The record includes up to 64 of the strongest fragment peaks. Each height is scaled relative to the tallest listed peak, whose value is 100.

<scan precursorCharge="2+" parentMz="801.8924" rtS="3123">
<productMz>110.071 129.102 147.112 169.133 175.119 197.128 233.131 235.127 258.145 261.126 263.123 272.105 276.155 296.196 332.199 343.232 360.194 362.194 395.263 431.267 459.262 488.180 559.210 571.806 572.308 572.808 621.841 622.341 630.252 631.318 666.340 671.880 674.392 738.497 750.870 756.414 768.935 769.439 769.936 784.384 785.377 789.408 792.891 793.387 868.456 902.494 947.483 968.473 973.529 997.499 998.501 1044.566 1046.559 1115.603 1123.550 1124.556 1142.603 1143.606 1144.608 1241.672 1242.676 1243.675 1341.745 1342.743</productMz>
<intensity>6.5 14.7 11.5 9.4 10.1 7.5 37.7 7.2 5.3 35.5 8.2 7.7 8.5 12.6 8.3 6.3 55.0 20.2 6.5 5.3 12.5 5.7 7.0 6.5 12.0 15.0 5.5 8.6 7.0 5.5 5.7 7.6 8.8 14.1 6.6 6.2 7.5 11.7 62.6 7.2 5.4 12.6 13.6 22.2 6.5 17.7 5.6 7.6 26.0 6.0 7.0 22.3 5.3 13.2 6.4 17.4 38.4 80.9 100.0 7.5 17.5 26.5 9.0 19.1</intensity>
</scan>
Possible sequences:
1) C[Pyro-carbamidomethyl]KSEAAALDEKLER - moderate, 75%
2) something else - very low, 25%
Fragment assignments: {"973.53": "y8", "1044.57": "y9", "793.39": "precursor-H2O^2 isotope", "902.49": "y7", "792.89": "precursor-H2O^2", "1115.60": "y10", "789.41": "y6", "175.12": "y1", "272.11": "b2", "630.25": "b6", "488.18": "b4", "666.34": "y12^2"}

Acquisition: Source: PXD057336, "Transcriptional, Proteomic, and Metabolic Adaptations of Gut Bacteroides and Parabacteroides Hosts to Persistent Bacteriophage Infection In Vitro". Enzyme used for proteolysis: trypsin. Instrument: Orbitrap Exploris 480 (fragmentation by HCD).